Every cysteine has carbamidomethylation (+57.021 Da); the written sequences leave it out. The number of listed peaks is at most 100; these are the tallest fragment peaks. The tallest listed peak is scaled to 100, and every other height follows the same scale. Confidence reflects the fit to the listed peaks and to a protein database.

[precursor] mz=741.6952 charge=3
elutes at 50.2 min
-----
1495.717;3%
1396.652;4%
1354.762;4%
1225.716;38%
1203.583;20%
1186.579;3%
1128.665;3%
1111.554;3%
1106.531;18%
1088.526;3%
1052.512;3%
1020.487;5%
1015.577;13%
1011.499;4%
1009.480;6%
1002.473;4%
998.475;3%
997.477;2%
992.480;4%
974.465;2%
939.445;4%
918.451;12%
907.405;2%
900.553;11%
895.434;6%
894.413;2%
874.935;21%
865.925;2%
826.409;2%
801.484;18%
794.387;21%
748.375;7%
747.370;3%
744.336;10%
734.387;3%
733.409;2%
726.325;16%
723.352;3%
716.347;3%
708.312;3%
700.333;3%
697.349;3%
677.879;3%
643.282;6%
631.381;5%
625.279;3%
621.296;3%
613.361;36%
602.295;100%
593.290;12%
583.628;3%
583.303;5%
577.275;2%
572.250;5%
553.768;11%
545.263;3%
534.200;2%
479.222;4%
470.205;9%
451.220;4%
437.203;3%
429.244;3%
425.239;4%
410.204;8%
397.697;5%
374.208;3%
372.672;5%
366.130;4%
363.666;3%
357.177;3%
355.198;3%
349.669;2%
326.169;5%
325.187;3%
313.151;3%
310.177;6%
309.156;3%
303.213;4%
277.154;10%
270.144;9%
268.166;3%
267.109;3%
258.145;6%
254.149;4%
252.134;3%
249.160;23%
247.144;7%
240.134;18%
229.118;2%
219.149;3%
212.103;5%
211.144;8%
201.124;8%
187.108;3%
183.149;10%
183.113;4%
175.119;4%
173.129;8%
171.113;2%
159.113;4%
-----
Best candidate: YLPLGSGCATPPNTPNICYK
Probability: 90%
Explained intensity: 41%
Backbone bonds with an ion: 9 of 19
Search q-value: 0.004
Source protein: Peroxidase (PSYICH_LOCUS11006, A0A9P0GCZ4)
Annotated peaks:
- 249.160: a2
- 252.134: internal ATP-H2O
- 268.166: internal PLG
- 270.144: internal ATP
- 277.154: b2
- 309.156: internal PPN
- 310.177: y2
- 313.151: internal PNT
- 325.187: internal PNI
- 374.208: b3
- 397.697: y6 2+
- 410.204: internal TPPN
- 470.205: y3
- 553.768: y9 2+
- 572.250: internal PLGSGC
- 593.290: y10-H2O 2+
- 602.295: y10 2+
- 621.296: internal PPNTPN
- 794.387: y6
- 895.434: y7
- 1002.473: b10-H2O
- 1009.480: y8
- 1020.487: b10
- 1088.526: y9-H2O
- 1106.531: y9
- 1203.583: y10
Looks chimeric with: KEPLDVGITEIIR (2+), giving y1 175.119, b2 258.145, b3 355.198, y5 631.381, y7 801.484, y8 900.553, y9 1015.577, y10 1128.665, y11 1225.716, y12 1354.762

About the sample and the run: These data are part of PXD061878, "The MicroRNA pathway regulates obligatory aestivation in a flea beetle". organism=Psylliodes chrysocephalus. Sample details: material: whole body, adult females (pool of 4). Peptides were generated by digestion with trypsin. Tandem mass spectra were obtained on Q Exactive by means of HCD fragmentation.